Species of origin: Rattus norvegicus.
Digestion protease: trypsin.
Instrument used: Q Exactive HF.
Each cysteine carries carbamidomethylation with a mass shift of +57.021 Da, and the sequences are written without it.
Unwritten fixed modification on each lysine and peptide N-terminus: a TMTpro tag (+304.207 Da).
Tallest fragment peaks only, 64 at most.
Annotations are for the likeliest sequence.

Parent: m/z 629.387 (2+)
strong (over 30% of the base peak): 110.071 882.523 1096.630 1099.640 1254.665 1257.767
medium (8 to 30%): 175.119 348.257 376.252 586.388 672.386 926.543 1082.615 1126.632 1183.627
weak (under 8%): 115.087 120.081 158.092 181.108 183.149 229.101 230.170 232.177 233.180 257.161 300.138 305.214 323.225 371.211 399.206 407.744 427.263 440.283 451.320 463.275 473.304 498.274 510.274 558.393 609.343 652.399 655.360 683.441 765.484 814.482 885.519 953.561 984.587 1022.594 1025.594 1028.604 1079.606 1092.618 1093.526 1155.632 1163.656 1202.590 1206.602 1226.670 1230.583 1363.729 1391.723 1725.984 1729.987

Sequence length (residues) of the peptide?
9 residues in total.

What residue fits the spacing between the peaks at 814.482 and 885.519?
Difference 71.037, in line with alanine (A) (residue mass 71.037).

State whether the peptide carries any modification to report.
Negative.

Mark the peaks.
y1-NH3: 158.09
y1: 175.12
y2-NH3: 257.16
PMA internal: 300.14
whole tag: 305.21
a1: 348.26
b1: 376.25
PMAV internal: 399.21
y4-NH3: 427.26
b2: 473.30
PMAVV internal: 498.27
PIPMA internal: 510.27
a3: 558.39
b3: 586.39
PIPMAV internal: 609.34
y6-NH3: 655.36
y6: 672.39
b4: 683.44
b5: 814.48
y8: 882.52
b6: 885.52
b7: 984.59
p: 1257.77

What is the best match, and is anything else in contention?
APIPMAVVR (prob. 0.99)

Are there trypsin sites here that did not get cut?
The peptide contains none.